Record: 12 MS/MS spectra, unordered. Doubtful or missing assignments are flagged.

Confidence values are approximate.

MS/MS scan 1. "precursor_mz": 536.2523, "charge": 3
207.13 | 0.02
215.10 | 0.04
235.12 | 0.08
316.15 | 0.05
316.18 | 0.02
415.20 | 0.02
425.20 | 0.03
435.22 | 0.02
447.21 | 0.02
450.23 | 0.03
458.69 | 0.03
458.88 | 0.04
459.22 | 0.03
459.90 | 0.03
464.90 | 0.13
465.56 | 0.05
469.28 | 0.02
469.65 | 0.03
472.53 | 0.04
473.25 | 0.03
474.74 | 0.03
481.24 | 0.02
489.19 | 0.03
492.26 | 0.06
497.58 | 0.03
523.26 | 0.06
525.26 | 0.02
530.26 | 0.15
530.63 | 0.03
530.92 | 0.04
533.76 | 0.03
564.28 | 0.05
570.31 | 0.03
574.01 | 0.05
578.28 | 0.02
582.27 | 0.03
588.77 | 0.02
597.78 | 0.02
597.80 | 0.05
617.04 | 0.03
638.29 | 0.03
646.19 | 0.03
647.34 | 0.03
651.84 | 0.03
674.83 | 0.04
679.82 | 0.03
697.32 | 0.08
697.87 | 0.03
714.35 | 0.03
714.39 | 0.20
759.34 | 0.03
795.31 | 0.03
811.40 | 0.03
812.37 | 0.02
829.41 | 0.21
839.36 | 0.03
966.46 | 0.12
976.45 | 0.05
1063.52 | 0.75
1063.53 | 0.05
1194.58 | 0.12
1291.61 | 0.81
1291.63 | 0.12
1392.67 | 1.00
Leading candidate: DVTPMPHN(deam)GC(cam)RPPK (0.99)
Modified residues: deamidation on N8 and carbamidomethylation on C10
Theoretical neutral mass: 1605.7392 Da
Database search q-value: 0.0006
Residues whose order the peaks leave open: D1-V2, G9-K14
Annotation: 215.10 b2, 235.12 int(PH), 316.15 b3, 415.20 y7(2+), 464.90 y12(3+), 530.26 parent-H2O(3+), 597.78 y10(2+), 714.39 y6, 812.37 y7-NH3, 829.41 y7, 966.46 y8, 1063.52 y9, 1194.58 y10, 1291.61 y11, 1392.67 y12

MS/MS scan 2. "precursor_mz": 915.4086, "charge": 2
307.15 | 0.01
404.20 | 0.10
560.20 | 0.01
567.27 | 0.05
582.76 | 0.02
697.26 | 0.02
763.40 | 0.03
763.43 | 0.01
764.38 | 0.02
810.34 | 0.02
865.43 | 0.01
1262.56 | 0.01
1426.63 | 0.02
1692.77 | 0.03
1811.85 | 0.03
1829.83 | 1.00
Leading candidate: HC(cam)DHFLGEAPVYPC(cam)K (0.90)
Modified residues: carbamidomethylation on C2 and carbamidomethylation on C14
Theoretical neutral mass: 1828.8025 Da
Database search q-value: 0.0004
Residues whose order the peaks leave open: C2-F5, G7-A9, C14-K15
Annotation: 307.15 y2, 404.20 y3, 560.20 int(C(cam)DHF), 567.27 y4, 582.76 b10(2+), 697.26 b5, 763.40 y6, 810.34 b6, 1426.63 b12, 1692.77 y14, 1829.83 parent

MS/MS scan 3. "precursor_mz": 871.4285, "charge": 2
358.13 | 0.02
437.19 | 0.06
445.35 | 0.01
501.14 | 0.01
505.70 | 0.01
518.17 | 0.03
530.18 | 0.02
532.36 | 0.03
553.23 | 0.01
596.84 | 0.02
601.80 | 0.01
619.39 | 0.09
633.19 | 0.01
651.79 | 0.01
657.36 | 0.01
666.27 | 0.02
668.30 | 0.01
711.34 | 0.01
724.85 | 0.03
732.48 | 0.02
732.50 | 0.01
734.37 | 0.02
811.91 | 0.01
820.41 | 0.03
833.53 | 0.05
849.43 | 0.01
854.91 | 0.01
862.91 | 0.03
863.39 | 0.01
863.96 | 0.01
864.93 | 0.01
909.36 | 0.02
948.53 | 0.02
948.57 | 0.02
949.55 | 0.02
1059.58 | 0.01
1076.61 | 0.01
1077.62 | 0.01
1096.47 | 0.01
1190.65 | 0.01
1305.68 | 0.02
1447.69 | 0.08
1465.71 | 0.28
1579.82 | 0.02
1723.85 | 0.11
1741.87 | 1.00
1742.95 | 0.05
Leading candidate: YIC(cam)DNQDTISSK(cam)LK (0.65); or YIC(cam)DNQDTISSKLK(cam) (0.05)
Localization is not certain.
Annotation, taking the likeliest candidate: 437.19 b3, 518.17 int(C(cam)DNQ), 619.39 y5, 724.85 y12-NH3(2+), 732.48 y6, 833.53 y7, 862.91 parent-NH3(2+), 909.36 b7, 948.53 y8, 1059.58 y9-NH3, 1076.61 y9, 1190.65 y10, 1305.68 y11, 1447.69 y12-H2O, 1465.71 y12, 1741.87 parent

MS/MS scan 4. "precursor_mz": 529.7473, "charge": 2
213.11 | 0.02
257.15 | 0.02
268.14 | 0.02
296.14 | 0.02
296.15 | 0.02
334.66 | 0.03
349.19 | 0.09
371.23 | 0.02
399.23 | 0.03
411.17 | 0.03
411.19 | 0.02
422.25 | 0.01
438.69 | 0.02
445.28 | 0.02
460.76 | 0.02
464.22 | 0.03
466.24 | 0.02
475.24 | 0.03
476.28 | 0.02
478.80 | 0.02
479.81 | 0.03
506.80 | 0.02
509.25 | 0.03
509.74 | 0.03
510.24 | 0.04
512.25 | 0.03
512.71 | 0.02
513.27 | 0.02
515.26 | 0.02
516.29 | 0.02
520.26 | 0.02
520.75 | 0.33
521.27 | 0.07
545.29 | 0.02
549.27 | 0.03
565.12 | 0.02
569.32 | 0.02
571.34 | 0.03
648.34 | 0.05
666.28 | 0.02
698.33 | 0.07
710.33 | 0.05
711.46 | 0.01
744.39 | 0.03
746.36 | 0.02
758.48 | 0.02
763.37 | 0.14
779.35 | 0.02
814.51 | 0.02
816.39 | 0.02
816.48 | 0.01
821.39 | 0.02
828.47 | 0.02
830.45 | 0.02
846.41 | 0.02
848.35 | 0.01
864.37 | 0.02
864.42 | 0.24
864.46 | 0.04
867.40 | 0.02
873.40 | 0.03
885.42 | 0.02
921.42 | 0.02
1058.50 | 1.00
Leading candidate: H(cam)TDVAESSR (0.55); or (cam)-HTDVAESSR (0.15)
Localization is not certain.
Annotation, taking the likeliest candidate: 296.14 b2, 349.19 y3, 411.17 b3, 510.24 b4, 520.75 parent-H2O(2+), 549.27 y5, 648.34 y6, 710.33 b6, 763.37 y7, 779.35 b7-H2O, 846.41 y8-H2O, 864.42 y8, 1058.50 parent

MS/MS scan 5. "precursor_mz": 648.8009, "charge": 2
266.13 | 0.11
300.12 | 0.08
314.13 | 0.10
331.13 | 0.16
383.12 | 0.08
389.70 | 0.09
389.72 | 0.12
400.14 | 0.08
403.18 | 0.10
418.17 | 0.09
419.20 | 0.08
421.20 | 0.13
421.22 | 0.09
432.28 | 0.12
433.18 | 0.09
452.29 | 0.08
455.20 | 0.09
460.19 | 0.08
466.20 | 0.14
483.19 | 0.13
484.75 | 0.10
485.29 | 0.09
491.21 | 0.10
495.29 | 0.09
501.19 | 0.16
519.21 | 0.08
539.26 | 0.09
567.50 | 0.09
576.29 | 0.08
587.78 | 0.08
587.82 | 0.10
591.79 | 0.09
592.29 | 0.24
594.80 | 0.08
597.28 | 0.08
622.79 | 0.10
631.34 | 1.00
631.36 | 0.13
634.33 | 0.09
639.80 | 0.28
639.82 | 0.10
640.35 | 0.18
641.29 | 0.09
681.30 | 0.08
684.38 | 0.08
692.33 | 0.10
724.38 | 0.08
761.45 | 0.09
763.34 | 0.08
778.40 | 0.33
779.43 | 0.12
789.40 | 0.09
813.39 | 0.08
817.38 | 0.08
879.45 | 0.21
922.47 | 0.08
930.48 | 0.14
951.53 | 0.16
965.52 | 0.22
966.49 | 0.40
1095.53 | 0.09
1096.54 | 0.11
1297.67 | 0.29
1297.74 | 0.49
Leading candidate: NSESTFPLHQH (0.99)
Modified residues: none
Theoretical neutral mass: 1295.5895 Da
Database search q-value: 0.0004
Residues whose order the peaks leave open: H9-H11
Annotation: 266.13 y2-H2O, 331.13 b3, 389.70 y6(2+), 421.20 y3, 501.19 b5-H2O, 519.21 b5, 539.26 y9-H2O(2+), 591.79 y10(2+), 631.34 y5, 639.80 parent-H2O(2+), 763.34 b7, 778.40 y6, 879.45 y7, 966.49 y8, 1095.53 y9

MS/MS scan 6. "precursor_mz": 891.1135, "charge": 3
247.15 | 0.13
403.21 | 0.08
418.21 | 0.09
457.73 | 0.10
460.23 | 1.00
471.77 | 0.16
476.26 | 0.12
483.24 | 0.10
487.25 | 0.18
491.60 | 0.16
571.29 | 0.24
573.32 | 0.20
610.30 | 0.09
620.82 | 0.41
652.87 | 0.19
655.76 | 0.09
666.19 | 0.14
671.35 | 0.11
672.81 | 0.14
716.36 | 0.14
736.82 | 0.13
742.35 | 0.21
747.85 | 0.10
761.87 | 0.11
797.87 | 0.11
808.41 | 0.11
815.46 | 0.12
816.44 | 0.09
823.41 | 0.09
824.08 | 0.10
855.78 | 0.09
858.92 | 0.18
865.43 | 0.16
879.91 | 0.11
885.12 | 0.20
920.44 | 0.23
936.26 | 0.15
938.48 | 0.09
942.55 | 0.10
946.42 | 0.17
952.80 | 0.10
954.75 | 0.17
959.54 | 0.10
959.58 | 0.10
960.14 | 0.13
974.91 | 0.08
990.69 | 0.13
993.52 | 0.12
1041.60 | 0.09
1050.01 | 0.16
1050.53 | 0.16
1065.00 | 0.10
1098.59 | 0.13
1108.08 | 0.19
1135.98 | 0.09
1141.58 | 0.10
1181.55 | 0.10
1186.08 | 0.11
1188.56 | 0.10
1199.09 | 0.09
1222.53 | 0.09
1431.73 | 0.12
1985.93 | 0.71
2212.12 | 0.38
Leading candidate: (cam)-GRDTLGQEINVTC(cam)EVQQLLGNNR (0.20); or GRDTLGQE(cam)INVTC(cam)EVQQLLGNNR (0.05); or GRD(cam)TLGQEINVTC(cam)EVQQLLGNNR (0.05)
Localization is not certain.
Annotation, taking the likeliest candidate: 403.21 y3, 457.73 b8(2+), 460.23 y4, 471.77 y8(2+), 571.29 b10(2+), 573.32 y5, 620.82 b11(2+), 671.35 b12(2+), 716.36 y12(2+), 742.35 b13-H2O(2+), 865.43 b15(2+), 885.12 parent-H2O(3+), 920.44 b16-H2O(2+), 1041.60 y9, 1050.01 b18(2+), 1141.58 b10, 1431.73 y12, 1985.93 b17, 2212.12 b19

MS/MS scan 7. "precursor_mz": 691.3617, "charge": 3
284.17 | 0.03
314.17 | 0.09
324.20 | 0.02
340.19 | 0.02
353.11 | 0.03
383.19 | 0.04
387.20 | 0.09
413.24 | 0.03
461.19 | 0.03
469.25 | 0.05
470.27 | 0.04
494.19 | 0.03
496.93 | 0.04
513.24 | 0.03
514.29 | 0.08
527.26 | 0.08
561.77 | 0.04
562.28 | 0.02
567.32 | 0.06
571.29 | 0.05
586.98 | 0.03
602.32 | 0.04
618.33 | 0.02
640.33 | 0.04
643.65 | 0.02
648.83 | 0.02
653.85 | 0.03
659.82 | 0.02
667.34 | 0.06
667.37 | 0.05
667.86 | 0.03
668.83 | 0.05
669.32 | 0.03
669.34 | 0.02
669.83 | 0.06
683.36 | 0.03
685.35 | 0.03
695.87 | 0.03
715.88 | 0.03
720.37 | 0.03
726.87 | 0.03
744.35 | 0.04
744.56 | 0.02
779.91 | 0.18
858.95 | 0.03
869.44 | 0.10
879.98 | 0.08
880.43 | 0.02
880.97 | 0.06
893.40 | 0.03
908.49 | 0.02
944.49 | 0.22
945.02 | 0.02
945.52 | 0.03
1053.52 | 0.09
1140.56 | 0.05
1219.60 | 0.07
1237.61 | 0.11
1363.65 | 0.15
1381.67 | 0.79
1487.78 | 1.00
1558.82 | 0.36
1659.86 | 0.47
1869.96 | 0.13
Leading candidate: AIEVTAPGGGSLNK(cam)KENSSR (0.35)
Annotation: 314.17 b3, 413.24 b4, 514.29 b5, 567.32 b6-H2O, 586.98 y17(3+), 667.34 y12(2+), 667.86 b14-H2O(2+), 685.35 parent-H2O(3+), 695.87 y13(2+), 720.37 y6, 779.91 y15(2+), 879.98 y17(2+), 944.49 y18(2+), 1487.78 y14, 1558.82 y15, 1659.86 y16, 1869.96 y18-H2O

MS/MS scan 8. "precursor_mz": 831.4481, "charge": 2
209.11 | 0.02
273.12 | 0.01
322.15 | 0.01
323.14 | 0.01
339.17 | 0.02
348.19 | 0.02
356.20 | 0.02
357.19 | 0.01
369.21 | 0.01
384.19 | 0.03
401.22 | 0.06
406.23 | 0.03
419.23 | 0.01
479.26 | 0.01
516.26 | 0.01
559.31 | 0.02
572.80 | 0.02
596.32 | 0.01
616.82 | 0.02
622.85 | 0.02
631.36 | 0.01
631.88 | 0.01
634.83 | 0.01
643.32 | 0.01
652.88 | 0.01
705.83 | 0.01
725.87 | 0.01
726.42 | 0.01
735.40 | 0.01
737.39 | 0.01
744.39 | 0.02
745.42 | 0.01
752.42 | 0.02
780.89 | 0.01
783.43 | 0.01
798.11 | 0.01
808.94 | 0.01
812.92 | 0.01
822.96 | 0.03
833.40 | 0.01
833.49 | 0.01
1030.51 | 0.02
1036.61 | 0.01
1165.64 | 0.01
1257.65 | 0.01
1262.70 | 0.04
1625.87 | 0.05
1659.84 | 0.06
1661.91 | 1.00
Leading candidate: (cam)-TNKPQFQEIIASTK (0.35)
Annotation: 273.12 b2, 384.19 b3-NH3, 401.22 b3, 631.36 y11(2+), 752.42 y13(2+), 1030.51 b8, 1661.91 parent

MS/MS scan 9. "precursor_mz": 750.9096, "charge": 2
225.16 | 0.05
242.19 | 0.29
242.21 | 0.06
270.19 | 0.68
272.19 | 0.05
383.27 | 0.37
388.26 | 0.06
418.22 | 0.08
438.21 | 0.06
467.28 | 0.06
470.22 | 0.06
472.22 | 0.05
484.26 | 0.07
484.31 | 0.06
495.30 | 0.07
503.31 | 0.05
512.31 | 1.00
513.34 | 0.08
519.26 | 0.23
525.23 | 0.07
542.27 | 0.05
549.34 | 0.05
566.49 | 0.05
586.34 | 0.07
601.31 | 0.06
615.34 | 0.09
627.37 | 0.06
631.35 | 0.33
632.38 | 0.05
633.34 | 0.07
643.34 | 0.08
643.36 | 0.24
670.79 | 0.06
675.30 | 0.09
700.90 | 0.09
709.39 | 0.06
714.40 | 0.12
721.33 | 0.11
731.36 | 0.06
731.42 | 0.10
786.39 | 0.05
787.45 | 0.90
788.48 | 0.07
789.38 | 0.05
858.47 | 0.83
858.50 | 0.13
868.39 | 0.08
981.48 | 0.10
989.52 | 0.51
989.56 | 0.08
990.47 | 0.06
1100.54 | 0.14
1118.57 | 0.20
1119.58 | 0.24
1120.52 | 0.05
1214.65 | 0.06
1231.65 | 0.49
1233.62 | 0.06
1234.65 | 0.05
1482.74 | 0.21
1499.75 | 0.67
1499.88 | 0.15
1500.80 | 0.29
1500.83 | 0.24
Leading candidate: (cam)-IVLEMAGVENALGK (0.40)
Annotation: 242.19 a2, 270.19 b2, 383.27 b3, 388.26 y4, 512.31 b4, 631.35 y6, 643.36 b5, 714.40 b6, 787.45 y8, 858.47 y9, 989.52 y10, 1100.54 y11-H2O, 1118.57 y11, 1119.58 y11 isotope, 1231.65 y12, 1500.83 parent

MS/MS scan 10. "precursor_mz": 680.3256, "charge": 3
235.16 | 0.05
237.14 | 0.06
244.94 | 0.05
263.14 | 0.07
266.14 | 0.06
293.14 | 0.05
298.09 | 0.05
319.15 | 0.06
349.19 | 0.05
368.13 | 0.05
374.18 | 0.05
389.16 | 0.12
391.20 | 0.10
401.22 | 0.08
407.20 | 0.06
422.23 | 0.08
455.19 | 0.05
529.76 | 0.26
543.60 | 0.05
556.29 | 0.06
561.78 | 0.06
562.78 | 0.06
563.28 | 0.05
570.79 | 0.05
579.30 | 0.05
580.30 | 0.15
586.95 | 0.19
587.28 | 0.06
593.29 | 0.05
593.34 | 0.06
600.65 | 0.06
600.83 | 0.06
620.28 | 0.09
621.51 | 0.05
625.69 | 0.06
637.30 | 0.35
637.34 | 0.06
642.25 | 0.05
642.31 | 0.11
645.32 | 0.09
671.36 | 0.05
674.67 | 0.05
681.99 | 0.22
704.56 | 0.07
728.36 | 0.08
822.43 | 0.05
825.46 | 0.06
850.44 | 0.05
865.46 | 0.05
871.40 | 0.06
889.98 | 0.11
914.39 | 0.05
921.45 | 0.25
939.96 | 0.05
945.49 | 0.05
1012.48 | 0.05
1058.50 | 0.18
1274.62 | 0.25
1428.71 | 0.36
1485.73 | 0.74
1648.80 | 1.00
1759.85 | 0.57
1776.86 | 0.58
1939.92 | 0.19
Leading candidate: VYQYGGVDVHGQVPSYDR (0.90)
Modified residues: none
Theoretical neutral mass: 2037.9545 Da
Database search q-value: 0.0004
Residues whose order the peaks leave open: G6-V9, G11-V13, P14-R18
Annotation: 237.14 int(VH), 263.14 b2, 319.15 y5(2+), 374.18 b3-NH3, 391.20 b3, 529.76 y9(2+), 620.28 y5-NH3, 637.30 y5, 921.45 y8, 1428.71 y13, 1485.73 y14, 1648.80 y15, 1759.85 y16-NH3, 1776.86 y16, 1939.92 y17

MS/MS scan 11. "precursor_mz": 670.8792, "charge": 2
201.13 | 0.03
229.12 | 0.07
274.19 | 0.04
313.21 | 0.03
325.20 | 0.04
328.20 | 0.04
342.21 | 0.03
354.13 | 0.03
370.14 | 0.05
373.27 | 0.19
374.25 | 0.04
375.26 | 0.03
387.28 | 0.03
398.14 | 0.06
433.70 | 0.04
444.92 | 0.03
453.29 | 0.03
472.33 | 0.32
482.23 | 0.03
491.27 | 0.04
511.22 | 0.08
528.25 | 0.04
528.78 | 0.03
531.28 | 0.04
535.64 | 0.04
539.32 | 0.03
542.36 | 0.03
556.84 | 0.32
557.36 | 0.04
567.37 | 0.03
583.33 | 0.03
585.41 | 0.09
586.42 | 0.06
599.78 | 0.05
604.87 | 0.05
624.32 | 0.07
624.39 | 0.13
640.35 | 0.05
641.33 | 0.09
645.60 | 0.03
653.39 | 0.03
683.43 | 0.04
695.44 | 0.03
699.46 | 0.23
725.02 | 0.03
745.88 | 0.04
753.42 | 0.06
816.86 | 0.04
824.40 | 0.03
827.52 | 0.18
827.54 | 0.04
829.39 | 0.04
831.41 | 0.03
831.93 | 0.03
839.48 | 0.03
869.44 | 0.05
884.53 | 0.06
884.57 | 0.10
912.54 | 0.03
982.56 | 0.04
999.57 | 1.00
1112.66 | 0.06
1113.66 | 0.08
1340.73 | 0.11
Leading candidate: DLLN(deam)GQNIVVVR (0.99)
Modified residues: deamidation on N4
Theoretical neutral mass: 1339.7460 Da
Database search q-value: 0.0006
Residues whose order the peaks leave open: D1-L2, V11-R12
Annotation: 229.12 b2, 274.19 y2, 342.21 b3, 373.27 y3, 472.33 y4, 556.84 y10(2+), 585.41 y5, 699.46 y6, 827.52 y7, 869.44 b8, 884.53 y8, 982.56 y9-NH3, 999.57 y9, 1112.66 y10, 1113.66 y10 isotope

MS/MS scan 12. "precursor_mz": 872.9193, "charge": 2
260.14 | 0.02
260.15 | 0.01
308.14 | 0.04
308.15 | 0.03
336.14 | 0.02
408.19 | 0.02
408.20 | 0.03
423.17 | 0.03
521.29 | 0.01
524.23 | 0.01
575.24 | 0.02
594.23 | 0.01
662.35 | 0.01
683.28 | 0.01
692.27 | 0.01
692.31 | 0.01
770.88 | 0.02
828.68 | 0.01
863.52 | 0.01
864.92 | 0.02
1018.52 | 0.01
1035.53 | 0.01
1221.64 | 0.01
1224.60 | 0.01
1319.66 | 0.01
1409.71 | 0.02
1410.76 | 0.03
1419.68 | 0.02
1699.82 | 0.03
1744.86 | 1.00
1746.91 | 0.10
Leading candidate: (cam)-FMSTSVGDRVSITC(cam)K (0.40)
Annotation: 308.14 a2, 336.14 b2, 408.19 y3, 423.17 b3, 524.23 b4, 692.31 b6-H2O, 770.88 y14(2+), 1035.53 y9, 1221.64 y11, 1319.66 b12-H2O, 1409.71 y13, 1744.86 parent

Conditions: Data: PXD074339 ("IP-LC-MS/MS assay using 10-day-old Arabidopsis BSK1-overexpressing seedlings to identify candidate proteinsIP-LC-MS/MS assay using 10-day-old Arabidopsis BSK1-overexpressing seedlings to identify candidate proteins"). The analysed material came from Arabidopsis thaliana. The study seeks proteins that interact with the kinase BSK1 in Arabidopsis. Recorded for this sample: material: seedlings; time: 10 days; extract: anti-GFP immunoprecipitation. Enzymatic digestion was performed using trypsin. MS2 spectra: CID, acquired on timsTOF Pro.